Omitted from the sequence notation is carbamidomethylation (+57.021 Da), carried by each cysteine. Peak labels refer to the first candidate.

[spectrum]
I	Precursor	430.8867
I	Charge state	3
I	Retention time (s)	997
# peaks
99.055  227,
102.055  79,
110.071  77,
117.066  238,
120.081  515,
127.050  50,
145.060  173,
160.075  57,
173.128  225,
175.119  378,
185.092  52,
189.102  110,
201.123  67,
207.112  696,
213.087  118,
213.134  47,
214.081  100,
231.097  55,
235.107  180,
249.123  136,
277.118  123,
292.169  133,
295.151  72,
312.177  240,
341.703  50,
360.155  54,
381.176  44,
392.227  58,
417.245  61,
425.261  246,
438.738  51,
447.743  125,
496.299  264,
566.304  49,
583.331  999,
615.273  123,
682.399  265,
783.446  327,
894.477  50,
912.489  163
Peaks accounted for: 110.071: imm(H), 117.066: a2, 120.081: imm(F), 127.050: b2-H2O, 145.060: b2, 173.128: internal TV-CO, 175.119: y1, 201.123: internal TV, 207.112: internal SF-CO, 213.087: internal Q(deam)T-H2O, 213.134: y3²⁺, 214.081: b3-H2O, 231.097: internal Q(deam)T, 235.107: internal SF, 249.123: internal FQ(deam)-CO, 277.118: internal FQ(deam), 292.169: y5²⁺, 295.151: y2-NH3, 312.177: y2, 341.703: y6²⁺, 392.227: y7²⁺, 425.261: y3, 447.743: y8-H2O²⁺, 496.299: y4, 566.304: y5-NH3, 583.331: y5, 682.399: y6, 783.446: y7, 894.477: y8-H2O, 912.489: y8
Sequence: GSSFQ(deam)TVSALHR
Confidence in the match: high, 99%
Modified residues: deamidation on Q5
Calculated monoisotopic mass: 1289.6364 Da
Bonds covered: 9 of 11
Precursor neutral mass: 1289.638 Da
Stretches of unproven order: G1-S2, S3-F4

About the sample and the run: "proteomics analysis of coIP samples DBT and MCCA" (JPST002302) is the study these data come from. The sample derives from Mus musculus. Conditions of this sample: treatment: IgG control pull-down. Digestion protease: trypsin. Fragment spectra were generated by HCD and measured on Q Exactive.